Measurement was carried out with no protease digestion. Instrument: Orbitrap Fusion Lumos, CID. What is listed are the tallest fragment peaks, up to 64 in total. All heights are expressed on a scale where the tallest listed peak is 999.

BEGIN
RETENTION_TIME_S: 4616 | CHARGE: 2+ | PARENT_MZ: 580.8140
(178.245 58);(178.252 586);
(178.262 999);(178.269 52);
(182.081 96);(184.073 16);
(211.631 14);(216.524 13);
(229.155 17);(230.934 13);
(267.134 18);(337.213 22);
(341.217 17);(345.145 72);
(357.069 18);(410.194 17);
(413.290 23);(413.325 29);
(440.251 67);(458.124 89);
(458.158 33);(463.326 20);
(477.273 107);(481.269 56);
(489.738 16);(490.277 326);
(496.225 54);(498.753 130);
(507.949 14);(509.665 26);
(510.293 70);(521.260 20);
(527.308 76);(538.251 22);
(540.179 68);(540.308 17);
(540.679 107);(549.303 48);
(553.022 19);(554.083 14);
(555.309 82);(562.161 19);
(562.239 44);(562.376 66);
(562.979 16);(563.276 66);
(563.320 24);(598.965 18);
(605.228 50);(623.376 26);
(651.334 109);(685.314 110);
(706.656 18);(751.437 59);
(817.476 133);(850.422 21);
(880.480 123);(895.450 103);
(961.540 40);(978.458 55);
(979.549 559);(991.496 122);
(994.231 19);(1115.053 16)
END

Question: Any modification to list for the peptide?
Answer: The answer is no.

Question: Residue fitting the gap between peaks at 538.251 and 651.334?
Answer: Measured gap 113.083 versus residue mass 113.084: a match to leucine or isoleucine (L/I).

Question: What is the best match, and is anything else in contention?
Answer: EPVALLQEVY - 98%

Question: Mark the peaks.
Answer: 182.08 y1 | 410.19 y3 | 510.29 b5 | 538.25 y4 | 623.38 b6 | 651.33 y5 | 751.44 b7 | 880.48 b8 | 961.54 b9-H2O | 979.55 b9

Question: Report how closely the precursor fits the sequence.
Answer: Against the calculated m/z of 580.8135, the error is +0.8 ppm.

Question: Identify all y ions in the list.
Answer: y1, y3, y4 and y5.

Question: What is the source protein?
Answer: Adhesion G protein-coupled receptor L4 (ADGRL4, Q9HBW9), residues 138 to 147.

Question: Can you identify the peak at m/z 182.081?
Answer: The ion at m/z 182.081 is y1, corresponding to the last residue (Y), charge 1+.